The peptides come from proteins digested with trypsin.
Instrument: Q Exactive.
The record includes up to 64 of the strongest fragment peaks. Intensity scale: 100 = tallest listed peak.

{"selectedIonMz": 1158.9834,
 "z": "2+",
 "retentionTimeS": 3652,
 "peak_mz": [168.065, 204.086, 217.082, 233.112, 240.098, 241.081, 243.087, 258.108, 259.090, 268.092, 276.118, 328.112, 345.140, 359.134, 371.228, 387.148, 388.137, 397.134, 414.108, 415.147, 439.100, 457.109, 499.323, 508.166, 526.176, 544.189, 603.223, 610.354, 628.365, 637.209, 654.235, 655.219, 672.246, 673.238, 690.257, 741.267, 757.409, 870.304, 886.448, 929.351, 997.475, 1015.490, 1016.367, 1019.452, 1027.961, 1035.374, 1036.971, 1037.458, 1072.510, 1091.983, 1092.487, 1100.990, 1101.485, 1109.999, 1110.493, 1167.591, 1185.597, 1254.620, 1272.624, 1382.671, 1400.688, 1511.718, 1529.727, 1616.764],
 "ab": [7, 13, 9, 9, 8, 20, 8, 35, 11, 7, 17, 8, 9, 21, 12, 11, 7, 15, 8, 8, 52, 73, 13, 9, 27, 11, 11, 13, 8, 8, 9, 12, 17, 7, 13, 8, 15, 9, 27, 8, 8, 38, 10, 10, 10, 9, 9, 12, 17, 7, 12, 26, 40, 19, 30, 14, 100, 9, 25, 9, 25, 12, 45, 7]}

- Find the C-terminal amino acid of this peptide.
  Glutamine (Q).

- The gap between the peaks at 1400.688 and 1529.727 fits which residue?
  The gap amounts to 129.039; the matching residue is glutamate (E) at residue mass 129.043.

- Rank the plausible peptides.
  KLEKEEEEGISQESS(+79.97)EEEQ
Conf.: strong, 95%
Other possibilities: -

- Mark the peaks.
  1185.597 = b10, 1529.727 = b13, 1015.490 = b8, 258.108 = y2-H2O, 1110.493 = parent-H3PO4^2+ isotope, 886.448 = b7, 1272.624 = b11, 1400.688 = b12, 1109.999 = parent-H3PO4^2+, 1072.510 = b9, 276.118 = y2, 757.409 = b6, 1167.591 = b10-H2O, 499.323 = b4, 610.354 = b5-H2O, 690.257 = y6-H3PO4, 371.228 = b3, 1511.718 = b13-H2O, 387.148 = y3-H2O, 259.090 = y2-NH3, 603.223 = y5-H3PO4, 1254.620 = b11-H2O, 345.140 = internal SQE, 217.082 = internal ES, 1382.671 = b12-H2O, 628.365 = b5, 997.475 = b8-H2O, 1616.764 = b14, 388.137 = y3-NH3

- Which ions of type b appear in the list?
  b3, b4, b5, b6, b7, b8, b9, b10, b11, b12, b13 and b14.

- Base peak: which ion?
  m/z 1185.597 is b10: the first 10 residues (KLEKEEEEGI), charge 1+.

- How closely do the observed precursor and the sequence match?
  Against the calculated m/z of 1158.9838, the error is -0.3 ppm.